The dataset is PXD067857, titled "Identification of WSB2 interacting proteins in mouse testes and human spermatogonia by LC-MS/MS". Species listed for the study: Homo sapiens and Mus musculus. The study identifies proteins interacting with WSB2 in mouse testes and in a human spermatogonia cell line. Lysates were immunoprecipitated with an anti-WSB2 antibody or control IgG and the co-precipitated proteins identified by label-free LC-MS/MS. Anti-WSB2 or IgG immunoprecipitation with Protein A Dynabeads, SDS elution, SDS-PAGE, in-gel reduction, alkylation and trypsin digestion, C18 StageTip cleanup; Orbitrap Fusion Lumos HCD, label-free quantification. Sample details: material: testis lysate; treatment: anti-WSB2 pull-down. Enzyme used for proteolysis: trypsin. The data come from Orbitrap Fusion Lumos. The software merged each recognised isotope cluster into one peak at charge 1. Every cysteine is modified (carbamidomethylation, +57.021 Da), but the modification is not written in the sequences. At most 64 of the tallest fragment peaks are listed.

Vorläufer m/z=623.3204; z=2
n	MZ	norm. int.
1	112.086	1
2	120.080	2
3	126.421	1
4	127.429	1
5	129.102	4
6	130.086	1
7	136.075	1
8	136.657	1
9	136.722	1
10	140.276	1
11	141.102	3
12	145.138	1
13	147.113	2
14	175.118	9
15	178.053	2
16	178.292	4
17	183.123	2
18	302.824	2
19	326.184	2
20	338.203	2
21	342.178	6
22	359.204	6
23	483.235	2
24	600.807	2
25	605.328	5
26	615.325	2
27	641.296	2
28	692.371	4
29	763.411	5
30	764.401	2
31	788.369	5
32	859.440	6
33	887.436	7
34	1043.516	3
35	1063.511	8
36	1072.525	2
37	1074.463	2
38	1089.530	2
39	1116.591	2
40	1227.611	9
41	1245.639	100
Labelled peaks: {"1245.639": "parent", "175.118": "y1", "1063.511": "y10", "887.436": "b8", "859.440": "a8", "342.178": "y3-NH3", "359.204": "y3", "788.369": "b7", "763.411": "y7", "692.371": "y6", "641.296": "b6", "120.080": "imm. F", "483.235": "b4", "183.123": "b1", "112.086": "imm. R-NH3"}
What it could be:
1. [+26.0157]-RGNEASFVPSR (0.85)
2. something else (0.15)
Calculated mass: 1244.6262 Da; Intensity explained: 74%; Backbone bonds with an ion: 7 of 10; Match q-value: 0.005; Source protein: Myosin-11 (Myh11, O08638); Residues: 1930-1940; Protein's organism: Mus musculus; Residues whose order the peaks leave open: G2-E4, P9-S10